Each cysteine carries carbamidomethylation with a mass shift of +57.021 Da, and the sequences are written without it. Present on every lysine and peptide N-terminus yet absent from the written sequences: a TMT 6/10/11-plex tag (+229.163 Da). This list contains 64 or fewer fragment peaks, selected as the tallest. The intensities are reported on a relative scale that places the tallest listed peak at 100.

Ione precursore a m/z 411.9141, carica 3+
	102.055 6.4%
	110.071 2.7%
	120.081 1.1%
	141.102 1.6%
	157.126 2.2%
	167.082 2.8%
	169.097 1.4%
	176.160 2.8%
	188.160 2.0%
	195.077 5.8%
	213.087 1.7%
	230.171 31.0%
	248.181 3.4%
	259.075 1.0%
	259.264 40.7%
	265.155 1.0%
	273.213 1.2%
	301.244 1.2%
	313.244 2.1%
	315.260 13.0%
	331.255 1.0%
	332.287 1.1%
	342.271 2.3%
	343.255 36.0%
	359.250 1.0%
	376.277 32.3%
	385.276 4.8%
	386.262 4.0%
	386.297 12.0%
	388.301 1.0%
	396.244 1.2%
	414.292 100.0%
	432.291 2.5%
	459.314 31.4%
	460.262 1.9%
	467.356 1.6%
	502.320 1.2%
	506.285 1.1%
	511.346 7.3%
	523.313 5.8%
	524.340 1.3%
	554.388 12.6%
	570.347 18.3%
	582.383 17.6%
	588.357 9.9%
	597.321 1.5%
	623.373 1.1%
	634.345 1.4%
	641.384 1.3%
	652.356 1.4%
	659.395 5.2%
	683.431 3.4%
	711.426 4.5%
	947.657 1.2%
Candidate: LAPAEM[Oxidation]K, probability 99%
Modified residues: oxidation on M6
Chemical formula: C49[13C]8H98N10[15N]2O15S
Explained intensity: 74%
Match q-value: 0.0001
Observed mass: 1232.720 Da
Peak identities:
m/z 102.055: E immonium
m/z 141.102: int. AP-CO
m/z 169.097: int. AP
m/z 230.171: cleaved tag
m/z 315.260: a1
m/z 343.255: b1
m/z 359.250: y1-NH3
m/z 376.277: y1
m/z 386.297: a2
m/z 414.292: b2
m/z 459.314: y2-CH4SO
m/z 506.285: y2-NH3
m/z 511.346: b3
m/z 523.313: y2
m/z 554.388: a4
m/z 582.383: b4
m/z 588.357: y3-CH4SO
m/z 634.345: y3-H2O
m/z 652.356: y3
m/z 659.395: y4-CH4SO
m/z 683.431: a5
m/z 711.426: b5

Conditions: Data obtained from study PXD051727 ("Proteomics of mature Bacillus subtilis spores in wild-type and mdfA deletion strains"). The sample was taken from Bacillus subtilis PY79. The sample: strain: PY79; material: mature spores; extract: high pH reversed-phase peptide fraction; fraction: 4. Proteins were subjected to digestion with trypsin. The peptides were measured on Orbitrap Fusion.